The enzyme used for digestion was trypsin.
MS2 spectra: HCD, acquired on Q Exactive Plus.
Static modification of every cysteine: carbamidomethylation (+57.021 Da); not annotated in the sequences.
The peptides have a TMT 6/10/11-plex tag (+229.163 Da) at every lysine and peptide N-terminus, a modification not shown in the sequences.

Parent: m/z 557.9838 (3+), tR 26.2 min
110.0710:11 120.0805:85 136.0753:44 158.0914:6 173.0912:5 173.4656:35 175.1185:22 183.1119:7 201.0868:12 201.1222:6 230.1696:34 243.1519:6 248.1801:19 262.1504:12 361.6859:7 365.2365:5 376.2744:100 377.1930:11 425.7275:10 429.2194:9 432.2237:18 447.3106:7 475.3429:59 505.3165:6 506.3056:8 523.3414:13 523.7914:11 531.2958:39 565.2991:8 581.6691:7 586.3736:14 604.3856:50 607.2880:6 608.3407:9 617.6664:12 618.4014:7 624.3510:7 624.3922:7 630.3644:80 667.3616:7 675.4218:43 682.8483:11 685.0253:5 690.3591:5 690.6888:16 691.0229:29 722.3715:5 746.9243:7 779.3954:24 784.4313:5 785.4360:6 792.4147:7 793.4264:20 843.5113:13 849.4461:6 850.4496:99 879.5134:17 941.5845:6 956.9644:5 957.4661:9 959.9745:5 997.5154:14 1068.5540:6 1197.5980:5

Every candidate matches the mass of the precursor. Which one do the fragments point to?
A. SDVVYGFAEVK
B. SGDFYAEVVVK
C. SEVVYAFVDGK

A, that is, SDVVYGFAEVK.

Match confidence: secure
Assigned peaks: [(120.0805, "imm(F)"), (136.0753, "imm(Y)"), (173.0912, "internal AE-CO"), (201.0868, "internal AE"), (230.1696, "intact tag"), (376.2744, "y1"), (432.2237, "b2"), (475.3429, "y2"), (531.2958, "b3"), (586.3736, "y3-H2O"), (604.3856, "y3"), (630.3644, "b4"), (675.4218, "y4"), (793.4264, "b5"), (850.4496, "b6"), (879.5134, "y6"), (997.5154, "b7"), (1068.5540, "b8"), (1197.5980, "b9")]